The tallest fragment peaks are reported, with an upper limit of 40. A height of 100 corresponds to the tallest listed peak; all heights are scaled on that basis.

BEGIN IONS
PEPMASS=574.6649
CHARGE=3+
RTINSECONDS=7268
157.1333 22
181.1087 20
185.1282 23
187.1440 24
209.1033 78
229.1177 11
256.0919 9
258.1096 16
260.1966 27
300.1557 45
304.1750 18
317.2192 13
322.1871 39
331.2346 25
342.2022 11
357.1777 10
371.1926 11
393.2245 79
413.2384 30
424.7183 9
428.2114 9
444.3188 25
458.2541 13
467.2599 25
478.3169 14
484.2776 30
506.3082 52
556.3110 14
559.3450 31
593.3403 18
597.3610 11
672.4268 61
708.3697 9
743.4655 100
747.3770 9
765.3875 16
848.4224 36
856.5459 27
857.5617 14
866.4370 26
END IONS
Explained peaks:
| m/z | ion |
|---|---|
| 260.1966 | y2 |
| 331.2346 | y3 |
| 444.3188 | y4 |
| 559.3450 | y5 |
| 672.4268 | y6 |
| 743.4655 | y7 |
| 856.5459 | y8 |
| 209.1033 | b2 |
| 322.1871 | b3 |
| 393.2245 | b4 |
| 506.3082 | b5 |
| 593.3403 | b6 |
| 708.3697 | b7 |
| 765.3875 | b8 |
| 866.4370 | b9 |
| 304.1750 | b3-H2O |
| 747.3770 | b8-H2O |
| 848.4224 | b9-H2O |
| 424.7183 | b9-H2O 2+ |
| 181.1087 | a2 |
| 478.3169 | a5 |
| 157.1333 | AI-CO internal |
| 185.1282 | AI internal |
| 229.1177 | LD internal |
| 300.1557 | ALD internal |
| 342.2022 | LDL internal |
| 413.2384 | LALD internal |
ID: HAIALSN(+0.98)GTLALDLALK (secure, 99%)
PTMs: deamidation on N7 | Calculated monoisotopic mass: 1720.9723 Da | Error: +0.3 ppm | Backbone bonds with an ion: 14 of 16 | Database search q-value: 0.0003 | Protein: Aminotransferase (DegT/DnrJ/EryC1/StrS-family) (Rmet_2724, Q1LJS9) | Organism: Cupriavidus metallidurans | Order not fixed by the main ion series: H1-A2, L16-K17

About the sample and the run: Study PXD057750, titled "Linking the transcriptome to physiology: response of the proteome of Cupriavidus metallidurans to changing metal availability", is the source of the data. Source species: Cupriavidus metallidurans CH34. Recorded for this sample: medium: Tris-buffered mineral salt medium with sodium gluconate. Digestion: trypsin. Instrument: Orbitrap Exploris 480; fragmentation: HCD.